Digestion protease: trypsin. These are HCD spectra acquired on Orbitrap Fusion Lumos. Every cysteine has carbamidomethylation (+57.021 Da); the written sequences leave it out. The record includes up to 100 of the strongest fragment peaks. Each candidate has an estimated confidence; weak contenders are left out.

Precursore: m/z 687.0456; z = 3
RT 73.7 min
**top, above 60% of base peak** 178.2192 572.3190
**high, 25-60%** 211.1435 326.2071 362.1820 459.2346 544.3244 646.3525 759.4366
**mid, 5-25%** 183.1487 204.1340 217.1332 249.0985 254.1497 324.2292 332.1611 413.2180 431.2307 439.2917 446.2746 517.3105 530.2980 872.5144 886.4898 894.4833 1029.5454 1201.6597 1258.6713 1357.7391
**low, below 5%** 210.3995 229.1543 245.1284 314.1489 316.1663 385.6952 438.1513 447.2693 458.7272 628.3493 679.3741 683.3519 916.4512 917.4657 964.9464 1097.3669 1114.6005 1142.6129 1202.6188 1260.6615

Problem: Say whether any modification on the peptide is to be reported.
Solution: Yes. On the peptide: a diglycine remnant of ubiquitin on K17.

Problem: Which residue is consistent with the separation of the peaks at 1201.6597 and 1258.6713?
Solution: Gap of 57.0116 observed, consistent with residue mass 57.0215 for glycine (G).

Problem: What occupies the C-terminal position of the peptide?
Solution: That is lysine (K).

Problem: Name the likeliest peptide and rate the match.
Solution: {"ASIPFSVVGSNQLIEAK[+114.0429]GK": 0.95}

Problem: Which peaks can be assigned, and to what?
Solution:
| m/z | ion |
|---|---|
| 204.13 | y2 |
| 254.15 | b3-H2O |
| 314.15 | int. PFS-H2O |
| 332.16 | int. PFS |
| 431.23 | int. PFSV |
| 446.27 | y3 |
| 517.31 | y4 |
| 530.30 | int. PFSVV |
| 628.35 | y5-H2O |
| 646.35 | y5 |
| 679.37 | y12++ |
| 759.44 | y6 |
| 872.51 | y7 |
| 894.48 | y16++ |
| 1201.66 | y10 |
| 1258.67 | y11 |
| 1357.74 | y12 |